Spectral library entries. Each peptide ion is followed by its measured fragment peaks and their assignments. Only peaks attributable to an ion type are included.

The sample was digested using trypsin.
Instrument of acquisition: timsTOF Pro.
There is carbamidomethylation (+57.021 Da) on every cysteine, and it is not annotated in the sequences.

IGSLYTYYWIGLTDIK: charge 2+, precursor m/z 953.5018
240.132	9	b3-18
258.144	8	b3
476.274	9	y4
506.297	20	a5
534.286	14	b5
617.327	28	b6-18
628.365	6	y6-18
635.340	15	b6
646.375	62	y6
759.453	32	y7
768.384	14	y12^2
780.393	32	b7-18
798.397	14	b7
933.468	7	a8
945.540	37	y8
961.468	13	b8
1108.600	21	y9
1271.664	17	y10
1372.704	33	y11
1905.986	100	precursor
Chance of being right: 0.99

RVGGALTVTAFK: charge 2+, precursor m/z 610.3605
294.179	9	y2
365.219	3	y3
454.767	2	b10-18^2
466.264	5	y4
526.345	7	a6
554.339	13	b6
565.330	2	y5
637.372	9	b7-18
655.385	33	b7
726.458	20	a8
736.440	9	b8-18
754.453	15	b8
827.505	8	a9
837.492	17	b9-18
855.504	30	b9
898.543	20	a10
908.519	4	b10-18
926.535	25	b10
964.529	2	y10
1045.615	11	a11
1073.606	10	b11
1219.709	100	precursor
Chance of being right: 0.99

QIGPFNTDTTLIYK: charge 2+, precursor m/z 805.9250
310.172	88	y2
423.256	31	y3
536.338	26	y4
637.388	26	y5
647.834	26	y11-18^2
656.839	60	y11^2
676.342	60	y12-18^2
685.352	62	y12^2
685.853	68	y12^2 isotope
738.433	35	y6
853.461	49	y7
954.509	78	y8
1051.526	64	y9-17
1068.552	100	y9
1170.573	31	b11-18
1215.624	46	y10
1294.657	47	y11-18
1312.672	46	y11
1352.671	82	y12-17
1369.695	79	y12
1610.833	58	precursor
Chance of being right: 0.99

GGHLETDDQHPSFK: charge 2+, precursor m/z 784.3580
337.196	2	a4
365.189	2	b4
381.213	1	y3
478.262	13	y4
494.231	8	b5
710.310	2	b7
711.311	3	b13^2
775.349	5	precursor-18^2
775.856	11	precursor-17^2
825.349	2	b8
936.373	1	b9-17
953.400	2	b9
956.410	2	y8-17
973.441	2	y8
1072.426	1	b10-18
1074.502	1	y9
1090.453	4	b10
1203.522	9	y10
1316.612	5	y11
1453.667	6	y12
1567.706	100	precursor
Chance of being right: 0.99